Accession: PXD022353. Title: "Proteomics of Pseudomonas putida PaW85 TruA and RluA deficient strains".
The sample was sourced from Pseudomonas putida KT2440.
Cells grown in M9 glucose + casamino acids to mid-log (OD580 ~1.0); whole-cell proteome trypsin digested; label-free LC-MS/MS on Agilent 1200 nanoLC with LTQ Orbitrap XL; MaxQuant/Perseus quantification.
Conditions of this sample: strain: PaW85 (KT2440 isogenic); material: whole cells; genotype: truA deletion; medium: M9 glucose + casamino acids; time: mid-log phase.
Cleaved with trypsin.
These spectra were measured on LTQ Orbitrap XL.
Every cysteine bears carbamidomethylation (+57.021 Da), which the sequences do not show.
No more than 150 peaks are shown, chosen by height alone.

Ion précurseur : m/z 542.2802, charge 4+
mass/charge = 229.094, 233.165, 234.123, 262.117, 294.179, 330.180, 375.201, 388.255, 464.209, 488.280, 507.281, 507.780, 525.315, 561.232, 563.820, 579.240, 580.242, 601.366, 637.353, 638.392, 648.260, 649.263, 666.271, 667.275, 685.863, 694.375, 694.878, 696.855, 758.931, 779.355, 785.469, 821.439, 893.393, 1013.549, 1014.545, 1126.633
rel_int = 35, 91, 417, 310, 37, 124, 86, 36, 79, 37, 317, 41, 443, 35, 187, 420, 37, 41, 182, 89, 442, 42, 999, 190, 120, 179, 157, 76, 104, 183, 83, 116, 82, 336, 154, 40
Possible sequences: {"KGDYDSINFINNFLHQIK": 0.75, "KGDYDSLNFINNFLHQIK": 0.25}
Measured neutral mass: 2165.092 Da
Fragment assignments, assuming the first: 388.255: y3+ | 525.315: y4+ | 638.392: y5+ | 785.469: y6+ | 1013.549: y8+ | 507.281: y8++ | 1126.633: y9+ | 563.820: y9++ | 637.353: y10++ | 694.375: y11++ | 464.209: b4+ | 579.240: b5+ | 666.271: b6+ | 779.355: b7+ | 893.393: b8+ | 685.863: y11-NH3++ | 561.232: b5-H2O+ | 648.260: b6-H2O+ | 229.094: int(NN) | 234.123: int(NF-CO) | 262.117: int(NF) | 375.201: int(INF) | 507.780: y8++ iso1 | 580.242: b5+ iso1 | 649.263: b6-H2O+ iso1 | 667.275: b6+ iso1 | 694.878: y11++ iso1 | 1014.545: y8+ iso1